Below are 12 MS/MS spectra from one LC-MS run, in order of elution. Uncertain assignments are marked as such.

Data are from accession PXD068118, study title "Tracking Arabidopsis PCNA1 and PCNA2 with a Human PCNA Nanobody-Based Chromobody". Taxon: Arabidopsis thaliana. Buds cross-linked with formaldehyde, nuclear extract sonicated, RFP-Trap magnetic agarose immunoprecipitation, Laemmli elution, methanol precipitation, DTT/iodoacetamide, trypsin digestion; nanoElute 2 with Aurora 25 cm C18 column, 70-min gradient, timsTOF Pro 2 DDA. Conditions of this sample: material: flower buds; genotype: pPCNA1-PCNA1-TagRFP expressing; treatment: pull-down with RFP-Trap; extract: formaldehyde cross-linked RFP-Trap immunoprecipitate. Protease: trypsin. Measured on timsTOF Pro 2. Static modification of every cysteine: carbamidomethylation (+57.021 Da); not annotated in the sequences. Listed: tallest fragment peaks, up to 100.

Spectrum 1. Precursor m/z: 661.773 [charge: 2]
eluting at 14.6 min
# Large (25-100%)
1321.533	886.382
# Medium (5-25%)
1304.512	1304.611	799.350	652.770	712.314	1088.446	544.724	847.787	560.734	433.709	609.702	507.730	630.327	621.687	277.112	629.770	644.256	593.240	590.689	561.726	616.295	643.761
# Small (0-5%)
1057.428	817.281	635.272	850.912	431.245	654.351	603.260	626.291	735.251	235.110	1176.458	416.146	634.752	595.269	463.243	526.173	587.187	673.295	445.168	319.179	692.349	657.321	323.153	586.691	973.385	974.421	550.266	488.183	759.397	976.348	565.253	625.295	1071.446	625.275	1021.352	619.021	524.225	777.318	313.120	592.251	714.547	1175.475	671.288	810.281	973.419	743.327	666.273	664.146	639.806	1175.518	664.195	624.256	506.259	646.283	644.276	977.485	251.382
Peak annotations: y5 = 625.28, y6 = 712.31, y7 = 799.35, y8 = 886.38, y9 = 973.42, y10 = 1088.45, y10 2+ = 544.72, y11 = 1175.48, b2 = 235.11, precursor-H2O 2+ = 652.77
Hits:
* FSN[Deamidated]SSSSN[Deamidated]EFSK (99%)
Chemical formula: C55H79N13O25 | Protein: Filaggrin-2 (FLG2, Q5D862)

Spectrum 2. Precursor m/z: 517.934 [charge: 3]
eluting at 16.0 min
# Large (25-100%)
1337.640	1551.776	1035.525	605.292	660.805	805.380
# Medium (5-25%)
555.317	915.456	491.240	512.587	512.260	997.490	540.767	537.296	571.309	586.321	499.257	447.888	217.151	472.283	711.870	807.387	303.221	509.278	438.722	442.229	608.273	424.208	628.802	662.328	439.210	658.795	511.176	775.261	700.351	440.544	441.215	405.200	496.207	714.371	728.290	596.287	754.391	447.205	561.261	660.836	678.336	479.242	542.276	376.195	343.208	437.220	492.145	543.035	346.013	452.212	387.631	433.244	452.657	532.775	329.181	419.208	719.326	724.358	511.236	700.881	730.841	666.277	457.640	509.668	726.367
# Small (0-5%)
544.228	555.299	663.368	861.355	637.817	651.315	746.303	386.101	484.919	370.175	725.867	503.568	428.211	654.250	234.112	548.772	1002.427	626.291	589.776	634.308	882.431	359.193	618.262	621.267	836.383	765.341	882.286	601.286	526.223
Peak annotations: -
Hits: unidentified

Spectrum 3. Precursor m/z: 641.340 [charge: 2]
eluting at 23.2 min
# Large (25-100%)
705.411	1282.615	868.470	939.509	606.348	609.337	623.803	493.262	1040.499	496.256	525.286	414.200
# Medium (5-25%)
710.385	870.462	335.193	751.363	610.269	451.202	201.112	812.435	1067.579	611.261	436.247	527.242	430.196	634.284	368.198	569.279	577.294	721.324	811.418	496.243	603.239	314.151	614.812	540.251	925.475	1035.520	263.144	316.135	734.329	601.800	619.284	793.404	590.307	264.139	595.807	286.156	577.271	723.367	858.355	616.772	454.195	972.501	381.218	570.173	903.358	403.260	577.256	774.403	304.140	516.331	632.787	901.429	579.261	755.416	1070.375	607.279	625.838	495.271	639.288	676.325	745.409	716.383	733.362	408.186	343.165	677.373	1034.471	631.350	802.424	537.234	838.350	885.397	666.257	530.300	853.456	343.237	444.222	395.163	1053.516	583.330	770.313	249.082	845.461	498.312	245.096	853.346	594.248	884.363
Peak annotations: y3 = 335.19, y4 = 436.25, y5 = 493.26, y6 = 606.35, y7 = 705.41, y8 = 868.47, y9 = 939.51, y10 = 1067.58, b3 = 343.17, b4 = 414.20, b5 = 577.26, b6 = 676.33, y10-H2O 2+ = 525.29
Hits:
* VN[Deamidated]QAYVIGTSTK (98%)
Chemical formula: C56H92N14O20

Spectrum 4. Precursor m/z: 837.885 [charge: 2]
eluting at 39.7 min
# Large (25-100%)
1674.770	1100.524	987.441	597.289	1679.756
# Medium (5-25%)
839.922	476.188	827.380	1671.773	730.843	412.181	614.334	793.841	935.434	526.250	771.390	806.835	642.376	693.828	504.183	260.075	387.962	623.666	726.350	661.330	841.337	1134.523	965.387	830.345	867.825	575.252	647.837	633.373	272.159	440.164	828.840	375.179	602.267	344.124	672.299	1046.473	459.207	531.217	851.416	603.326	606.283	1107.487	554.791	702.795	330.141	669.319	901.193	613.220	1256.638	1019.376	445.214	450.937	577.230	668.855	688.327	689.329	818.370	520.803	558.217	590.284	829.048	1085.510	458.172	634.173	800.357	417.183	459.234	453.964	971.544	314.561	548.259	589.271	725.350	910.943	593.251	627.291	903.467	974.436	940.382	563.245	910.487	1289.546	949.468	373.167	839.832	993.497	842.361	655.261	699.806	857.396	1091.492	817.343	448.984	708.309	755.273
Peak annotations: y4 = 526.25, y5 = 597.29, y6 = 725.35, y8 = 987.44, y9 = 1100.52, y12 2+ = 730.84, b4 = 476.19, b5 = 575.25, b6 = 688.33, y6-NH3 = 708.31, y7-NH3 2+ = 412.18, b4-H2O = 458.17, b5-NH3 = 558.22, b7-NH3 = 818.37, precursor = 1674.77
Hits:
* VN[Deamidated]NM[Oxidation]VLFDQATYDK (90%)
* VNN[Deamidated]M[Oxidation]VLFDQATYDK (5%)
Chemical formula: C73H111N17O26S

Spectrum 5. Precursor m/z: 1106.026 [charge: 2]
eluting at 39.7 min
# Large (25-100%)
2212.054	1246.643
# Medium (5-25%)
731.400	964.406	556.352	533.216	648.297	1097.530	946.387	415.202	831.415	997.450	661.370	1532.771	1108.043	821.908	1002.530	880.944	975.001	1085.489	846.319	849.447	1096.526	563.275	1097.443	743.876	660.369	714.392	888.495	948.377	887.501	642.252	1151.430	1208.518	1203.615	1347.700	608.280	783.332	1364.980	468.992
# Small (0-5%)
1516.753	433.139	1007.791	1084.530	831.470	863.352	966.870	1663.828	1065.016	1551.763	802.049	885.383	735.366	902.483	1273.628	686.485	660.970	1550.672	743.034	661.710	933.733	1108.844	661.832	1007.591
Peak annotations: y6 = 660.37, y7 = 731.40, y9 = 887.50, y10 = 1002.53, y12 = 1246.64, y13 = 1347.70, y15 = 1532.77, b8 = 863.35, b9 = 964.41, b11 = 1208.52, b15 = 1550.67, y7-NH3 = 714.39, y16-H2O 2+ = 821.91, b4-H2O = 433.14, b8-NH3 = 846.32, b9-H2O = 946.39, precursor-H2O 2+ = 1096.53, y6 isotope = 661.37
Hits:
* DM[Oxidation]STVQNATPFN[Deamidated]GVAPSTTVR picked at isotope +1 (90%)
Chemical formula: C92H148N26O35S

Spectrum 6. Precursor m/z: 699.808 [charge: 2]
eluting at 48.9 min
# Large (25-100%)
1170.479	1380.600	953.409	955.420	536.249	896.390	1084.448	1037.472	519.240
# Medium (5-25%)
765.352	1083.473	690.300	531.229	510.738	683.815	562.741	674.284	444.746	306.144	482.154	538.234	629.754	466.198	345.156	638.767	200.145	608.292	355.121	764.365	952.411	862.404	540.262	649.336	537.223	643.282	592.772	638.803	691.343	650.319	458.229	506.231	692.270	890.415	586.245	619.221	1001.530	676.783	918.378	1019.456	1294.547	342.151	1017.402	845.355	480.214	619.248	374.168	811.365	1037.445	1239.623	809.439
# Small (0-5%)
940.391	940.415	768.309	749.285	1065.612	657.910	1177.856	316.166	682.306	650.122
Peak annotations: y4 = 480.21, y6 = 650.32, y7 = 765.35, y8 = 896.39, y9 = 953.41, y10 = 1084.45, y11 2+ = 586.25, y7-H2O 2+ = 374.17, b8-NH3 = 845.36, b10-NH3 = 1017.40
Hits:
* NLSMGMN[Deamidated]LGN[Deamidated]MSK (95%)
Chemical formula: C55H95N15O21S3

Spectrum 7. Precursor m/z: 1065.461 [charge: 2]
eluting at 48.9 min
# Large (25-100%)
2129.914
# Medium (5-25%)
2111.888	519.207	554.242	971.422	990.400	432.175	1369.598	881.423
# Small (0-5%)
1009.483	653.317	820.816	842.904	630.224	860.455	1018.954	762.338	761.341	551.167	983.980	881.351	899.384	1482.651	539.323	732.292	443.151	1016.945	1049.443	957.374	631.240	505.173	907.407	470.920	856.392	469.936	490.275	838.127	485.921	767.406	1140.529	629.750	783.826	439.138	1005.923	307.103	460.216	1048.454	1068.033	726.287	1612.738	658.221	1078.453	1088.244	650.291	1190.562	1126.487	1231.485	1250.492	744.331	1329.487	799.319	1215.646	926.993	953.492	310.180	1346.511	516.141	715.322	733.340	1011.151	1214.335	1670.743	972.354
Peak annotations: y2 = 310.18, y4 = 554.24, y5 = 653.32, y7 = 881.42, y8 = 1009.48, y9 = 1140.53, y11 = 1369.60, y12 = 1482.65, y15 2+ = 907.41, y16 2+ = 971.42, b4 = 432.18, b5 = 519.21, b7 = 761.34, b9 = 990.40, y12-NH3 2+ = 733.34, y17-H2O 2+ = 1005.92, b6-H2O = 630.22, b11-H2O = 1231.49, b12-H2O = 1346.51, precursor = 2129.91
Hits:
* TSQN[Deamidated]SELNN[Deamidated]MQDLVEDYK (60%)
* TSQN[Deamidated]SELN[Deamidated]NMQDLVEDYK (20%)
* TSQ[Deamidated]NSELNN[Deamidated]MQDLVEDYK (15%)
* TSQ[Deamidated]NSELN[Deamidated]NMQDLVEDYK (5%)
Protein: Keratin, type II cytoskeletal 2 epidermal (KRT2, P35908)

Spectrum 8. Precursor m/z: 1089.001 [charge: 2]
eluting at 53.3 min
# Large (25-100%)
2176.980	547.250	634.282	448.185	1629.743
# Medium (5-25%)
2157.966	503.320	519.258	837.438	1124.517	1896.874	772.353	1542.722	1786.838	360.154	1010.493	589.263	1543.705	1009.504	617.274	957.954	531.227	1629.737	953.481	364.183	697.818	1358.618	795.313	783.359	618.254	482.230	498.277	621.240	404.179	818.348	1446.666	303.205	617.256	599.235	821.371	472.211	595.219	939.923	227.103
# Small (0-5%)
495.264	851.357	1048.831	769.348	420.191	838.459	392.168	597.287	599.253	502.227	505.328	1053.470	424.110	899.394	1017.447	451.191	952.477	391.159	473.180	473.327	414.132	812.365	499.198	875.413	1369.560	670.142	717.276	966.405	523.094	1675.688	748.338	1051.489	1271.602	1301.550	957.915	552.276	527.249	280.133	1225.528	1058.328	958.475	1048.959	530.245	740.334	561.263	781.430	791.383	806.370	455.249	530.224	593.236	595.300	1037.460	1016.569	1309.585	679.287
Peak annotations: y3 = 303.21, y5 = 503.32, y8 = 837.44, y9 = 952.48, y10 = 1009.50, y11 = 1124.52, y12 = 1271.60, y13 = 1358.62, y15 = 1542.72, y16 = 1629.74, b3 = 391.16, b4 = 448.19, b5 = 547.25, b6 = 634.28, y16-H2O 2+ = 806.37, y19-NH3 = 1896.87, b5-NH3 = 530.22, b6-NH3 = 617.26, a4 = 420.19, a5 = 519.26, b5-NH3 isotope = 531.23, b6-NH3 isotope = 618.25, y9 isotope = 953.48
Hits:
* DFQGVSPSSFDGN[Deamidated]GNYSIGVK picked at isotope +1 (90%)
Chemical formula: C95H138N24O35 | Protein: Large ribosomal subunit protein uL5c (RPL5, O04603)

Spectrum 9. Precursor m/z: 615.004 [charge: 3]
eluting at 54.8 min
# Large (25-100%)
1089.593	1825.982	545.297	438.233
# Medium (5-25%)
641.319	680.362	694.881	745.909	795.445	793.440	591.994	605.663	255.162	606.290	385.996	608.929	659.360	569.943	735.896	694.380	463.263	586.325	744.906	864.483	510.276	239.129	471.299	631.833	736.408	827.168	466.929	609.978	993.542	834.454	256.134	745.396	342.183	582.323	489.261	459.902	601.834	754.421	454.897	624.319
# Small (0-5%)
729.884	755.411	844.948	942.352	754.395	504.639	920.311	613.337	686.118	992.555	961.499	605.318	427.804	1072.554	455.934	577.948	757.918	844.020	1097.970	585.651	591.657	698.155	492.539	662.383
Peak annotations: y5 = 680.36, y6 = 793.44, y7 = 864.48, y8 = 992.56, y9 = 1089.59, y9 2+ = 545.30, y10 2+ = 601.83, y12 2+ = 694.38, y13 2+ = 744.91, y15 2+ = 844.95, b3 = 256.13, b7 = 641.32, b8 = 754.42, y9-NH3 = 1072.55, y13-H2O 2+ = 735.90, b5-H2O = 438.23, b8-H2O = 736.41, b10-H2O = 961.50
Hits:
* [Delta:H(2)C(2)]-AGTVTANIPQAIEEFKK (85%)
* something unlisted (15%)

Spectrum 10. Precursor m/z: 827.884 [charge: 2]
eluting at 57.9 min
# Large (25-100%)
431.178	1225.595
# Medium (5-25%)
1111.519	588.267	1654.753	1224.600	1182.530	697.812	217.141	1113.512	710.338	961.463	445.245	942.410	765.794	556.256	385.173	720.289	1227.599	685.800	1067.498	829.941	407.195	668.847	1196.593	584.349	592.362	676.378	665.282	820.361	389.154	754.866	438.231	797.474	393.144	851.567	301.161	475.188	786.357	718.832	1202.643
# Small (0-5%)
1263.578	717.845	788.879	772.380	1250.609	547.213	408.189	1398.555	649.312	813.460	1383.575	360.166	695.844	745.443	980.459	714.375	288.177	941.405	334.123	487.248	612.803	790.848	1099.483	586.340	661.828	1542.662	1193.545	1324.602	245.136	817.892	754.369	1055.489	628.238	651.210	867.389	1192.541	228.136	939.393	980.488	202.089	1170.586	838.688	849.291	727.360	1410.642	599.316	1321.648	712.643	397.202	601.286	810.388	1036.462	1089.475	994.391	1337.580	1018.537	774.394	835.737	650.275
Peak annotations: y3 = 334.12, y4 = 431.18, y6 = 601.29, y7 = 714.38, y9 = 980.46, y10 = 1067.50, y11 = 1182.53, y13 = 1410.64, b2 = 245.14, b5 = 588.27, b8 = 941.41, b10 = 1111.52, b10 2+ = 556.26, b11 = 1224.60, b11 2+ = 612.80, b12 = 1321.65, b13 2+ = 718.83, b14 2+ = 754.37, b9-H2O = 1036.46, a2 = 217.14, a11 = 1196.59, int MDID = 475.19, b14 2+ isotope = 754.87, b11 isotope = 1225.60
Hits:
* LMDIDSEHLGIPDAE (99%)
Chemical formula: C70H111N17O27S

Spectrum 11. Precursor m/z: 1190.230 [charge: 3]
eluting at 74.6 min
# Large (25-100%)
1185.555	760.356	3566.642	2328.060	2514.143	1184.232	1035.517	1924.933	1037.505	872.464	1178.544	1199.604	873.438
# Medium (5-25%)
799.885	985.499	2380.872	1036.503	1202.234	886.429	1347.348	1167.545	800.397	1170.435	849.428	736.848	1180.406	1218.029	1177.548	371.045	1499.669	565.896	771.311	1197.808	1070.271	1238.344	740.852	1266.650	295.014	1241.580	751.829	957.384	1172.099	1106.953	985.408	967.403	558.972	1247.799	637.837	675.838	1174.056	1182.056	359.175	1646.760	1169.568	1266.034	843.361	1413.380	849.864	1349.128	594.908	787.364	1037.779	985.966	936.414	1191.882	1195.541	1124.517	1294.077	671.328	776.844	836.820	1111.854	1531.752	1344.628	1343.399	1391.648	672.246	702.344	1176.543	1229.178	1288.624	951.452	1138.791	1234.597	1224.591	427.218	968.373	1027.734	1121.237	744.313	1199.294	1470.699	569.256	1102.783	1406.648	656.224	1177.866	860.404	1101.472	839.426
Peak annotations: y6 = 760.36, y7 = 873.44, y8 = 1036.50, y11 = 1470.70, y12 2+ = 799.89, b4 = 427.22, b7 = 787.36, b8 = 886.43, b9 = 985.50, b11 = 1199.60, b21-H2O = 2328.06, b22-H2O = 2514.14, int CVV = 359.18, int PEVQFT = 702.34, y8 isotope = 1037.51
Hits:
* TPEVTCVVVDVSQDDPEVQFTWYINN[Deamidated]EQVR picked at isotope +1 (40%)
* TPEVTCVVVDVSQ[Deamidated]DDPEVQFTWYIN[Deamidated]NEQVR (10%)
* TPEVTCVVVDVSQ[Deamidated]DDPEVQFTWYINN[Deamidated]EQVR (10%)
* TPEVTCVVVDVSQDDPEVQ[Deamidated]FTWYIN[Deamidated]NEQVR (5%)
* something unlisted (35%)

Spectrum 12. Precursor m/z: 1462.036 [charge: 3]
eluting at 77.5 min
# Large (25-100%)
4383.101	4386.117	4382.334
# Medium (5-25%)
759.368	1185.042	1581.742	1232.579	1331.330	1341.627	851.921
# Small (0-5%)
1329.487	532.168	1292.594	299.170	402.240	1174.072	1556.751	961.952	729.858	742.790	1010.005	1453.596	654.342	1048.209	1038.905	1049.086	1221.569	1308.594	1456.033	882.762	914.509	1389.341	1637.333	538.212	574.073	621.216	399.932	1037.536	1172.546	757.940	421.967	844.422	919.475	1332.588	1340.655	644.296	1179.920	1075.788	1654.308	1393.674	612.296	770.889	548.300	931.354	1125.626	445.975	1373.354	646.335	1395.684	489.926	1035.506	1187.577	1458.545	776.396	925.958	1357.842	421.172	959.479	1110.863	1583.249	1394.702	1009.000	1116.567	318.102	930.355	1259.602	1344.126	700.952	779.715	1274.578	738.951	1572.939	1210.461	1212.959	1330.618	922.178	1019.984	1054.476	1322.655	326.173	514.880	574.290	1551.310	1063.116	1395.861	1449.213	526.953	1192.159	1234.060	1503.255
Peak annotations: y3 = 402.24, y6 = 759.37, y8 = 1035.51, y9 = 1221.57, y10 = 1322.66, y15 2+ = 961.95, y20 2+ = 1234.06, b5 = 574.29, b15 2+ = 851.92, b24 2+ = 1344.13, b25 2+ = 1393.67, b28 2+ = 1581.74, y22-NH3 2+ = 1332.59, precursor-NH3 3+ = 1456.03
Hits:
* DTLMISRTPEVTCVVVDVSQDDPEVQFTWYINNEQVR picked at isotope +1 (35%)
* DTLMISRTPEVTCVVVDVSQDDPEVQ[Deamidated]FTWYINNEQVR (30%)
* something unlisted (35%)